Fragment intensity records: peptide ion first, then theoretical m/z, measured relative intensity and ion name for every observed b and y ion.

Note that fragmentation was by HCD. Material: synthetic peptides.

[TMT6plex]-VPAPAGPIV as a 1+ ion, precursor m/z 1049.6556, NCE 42
"231.170","6" <y2>
"328.223","18" <y3>
"329.239","100" <b1>
"385.245","9" <y4>
"426.291","25" <b2>
"456.282","1" <y5>
"497.328","23" <b3>
"553.334","14" <y6>
"594.381","1" <b4>
"624.372","2" <y7>
"665.418","3" <b5>
"722.440","3" <b6>

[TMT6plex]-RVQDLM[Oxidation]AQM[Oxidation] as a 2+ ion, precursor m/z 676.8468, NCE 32
"166.053","55" <y1>
"294.112","13" <y2>
"364.716","63" <b4++>
"365.149","13" <y3>
"386.271","10" <b1>
"421.258","17" <b5++>
"494.776","49" <b6++>
"530.295","29" <b7++>
"594.324","100" <b8++>
"625.268","7" <y5>
"728.425","67" <b4>
"841.509","25" <b5>
"988.545","25" <b6>
"1059.582","23" <b7>
"1187.640","18" <b8>

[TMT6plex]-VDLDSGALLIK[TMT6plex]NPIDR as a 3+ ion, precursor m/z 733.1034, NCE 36
"175.119","100" <y1>
"290.146","7" <y2>
"329.239","20" <b1>
"444.266","47" <b2>
"486.295","7" <y6++>
"500.283","27" <y4>
"542.837","13" <y7++>
"557.350","7" <b3>
"599.379","13" <y8++>
"614.326","20" <y5>
"655.922","7" <y9++>
"672.377","53" <b4>
"763.467","67" <y12++>
"792.492","27" <b11++>
"816.430","20" <b6>
"820.980","13" <y13++>
"849.514","33" <b12++>
"877.522","33" <y14++>
"887.467","53" <b7>
"935.036","33" <y15++>
"954.582","13" <b14++>
"971.584","20" <y6>
"1000.551","33" <b8>
"1012.096","67" <b15++>
"1084.668","20" <y7>
"1113.635","20" <b9>
"1197.752","13" <y8>
"1226.719","7" <b10>

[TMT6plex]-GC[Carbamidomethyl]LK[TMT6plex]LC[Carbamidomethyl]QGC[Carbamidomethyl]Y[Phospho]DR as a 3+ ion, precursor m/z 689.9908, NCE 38
"175.119","100" <y1>
"287.192","11" <b1>
"290.146","5" <y2>
"447.222","20" <b2>
"459.286","55" <b4++>
"515.828","35" <b5++>
"533.176","5" <y3>
"560.306","10" <b3>
"595.843","31" <b6++>
"659.872","25" <b7++>
"688.383","23" <b8++>
"693.206","4" <y4>
"750.228","23" <y5>
"768.398","14" <b9++>
"811.375","2" <y10++>
"889.913","3" <b10++>
"891.390","2" <y11++>
"947.427","25" <b11++>
"1038.317","4" <y7>
"1151.401","6" <y8>

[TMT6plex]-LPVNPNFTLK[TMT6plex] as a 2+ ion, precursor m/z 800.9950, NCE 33
"343.254","100" <b1>
"376.276","22" <y1>
"440.307","5" <b2>
"474.789","4" <y6++>
"489.360","11" <y2>
"531.811","4" <y7++>
"539.375","11" <b3>
"590.407","13" <y3>
"629.871","17" <y9++>
"653.418","23" <b4>
"737.476","8" <y4>
"851.519","4" <y5>
"864.514","3" <b6>
"948.572","41" <y6>
"1011.582","3" <b7>
"1062.615","12" <y7>
"1112.630","2" <b8>
"1161.683","3" <y8>
"1225.714","3" <b9>
"1258.736","59" <y9>

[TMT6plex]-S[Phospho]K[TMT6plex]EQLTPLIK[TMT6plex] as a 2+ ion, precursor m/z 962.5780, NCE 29
"376.276","98" <y1>
"397.169","5" <b1>
"489.360","23" <y2>
"602.444","4" <y3>
"699.497","100" <y4>
"718.402","7" <b8++>
"764.497","46" <y9++>
"774.944","9" <b9++>
"800.544","23" <y5>
"1041.687","16" <y7>
"1124.612","6" <b5>
"1170.729","5" <y8>
"1548.880","7" <b9>

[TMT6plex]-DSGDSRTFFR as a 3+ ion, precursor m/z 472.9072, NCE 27
"175.119","2" <y1>
"345.197","1" <b1>
"407.222","100" <y6++>
"536.762","2" <y9++>
"570.303","1" <y4>
"604.278","23" <b4>
"621.801","1" <b9++>

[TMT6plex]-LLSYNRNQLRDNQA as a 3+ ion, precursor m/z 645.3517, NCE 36
"343.254","100" <b1>
"456.338","81" <b2>
"488.793","45" <b6++>
"543.370","97" <b3>
"545.814","26" <b7++>
"557.789","10" <y9++>
"603.284","90" <y5>
"609.843","65" <b8++>
"614.811","13" <y10++>
"666.385","39" <b9++>
"706.434","48" <b4>
"716.369","71" <y6>
"739.858","32" <y12++>
"796.400","68" <y13++>
"820.477","32" <b5>
"844.427","35" <y7>
"958.470","45" <y8>